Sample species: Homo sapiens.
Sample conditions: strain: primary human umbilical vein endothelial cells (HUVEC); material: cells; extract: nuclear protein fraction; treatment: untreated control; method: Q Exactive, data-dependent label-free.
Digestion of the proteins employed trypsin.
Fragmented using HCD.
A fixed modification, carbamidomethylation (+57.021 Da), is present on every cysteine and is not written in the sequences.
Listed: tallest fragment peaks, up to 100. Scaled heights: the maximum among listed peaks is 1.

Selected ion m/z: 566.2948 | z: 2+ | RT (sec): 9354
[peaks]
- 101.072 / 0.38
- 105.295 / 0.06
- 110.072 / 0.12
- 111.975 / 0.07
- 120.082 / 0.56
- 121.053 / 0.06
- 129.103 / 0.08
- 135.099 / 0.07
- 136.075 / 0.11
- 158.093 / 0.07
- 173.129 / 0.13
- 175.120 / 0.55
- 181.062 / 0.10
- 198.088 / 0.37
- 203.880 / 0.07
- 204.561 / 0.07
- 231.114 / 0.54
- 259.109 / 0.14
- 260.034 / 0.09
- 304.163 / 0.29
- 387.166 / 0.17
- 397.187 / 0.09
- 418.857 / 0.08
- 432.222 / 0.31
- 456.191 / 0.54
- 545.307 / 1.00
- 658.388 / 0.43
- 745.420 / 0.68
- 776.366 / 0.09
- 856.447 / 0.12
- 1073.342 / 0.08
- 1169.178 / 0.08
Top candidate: (pyro)-QFQSILQER
Estimated confidence: 0.99
Mods: cyclisation to pyroglutamate on the N-terminus; Chemical formula: C50H78N14O16; Calculated monoisotopic mass: 1130.5720 Da; Error: +2.7 ppm; Share of listed intensity explained: 76%; Cleavages seen: 7 of 8; Measured neutral mass: 1130.575 Da
Marked peaks: 175.12 y1 | 304.16 y2 | 432.22 y3 | 545.31 y4 | 658.39 y5 | 745.42 y6 | 259.11 b2 | 387.17 b3 | 158.09 y1-NH3 | 856.45 y7-NH3 | 456.19 b4-H2O | 231.11 a2 | 101.07 Q immonium | 120.08 F immonium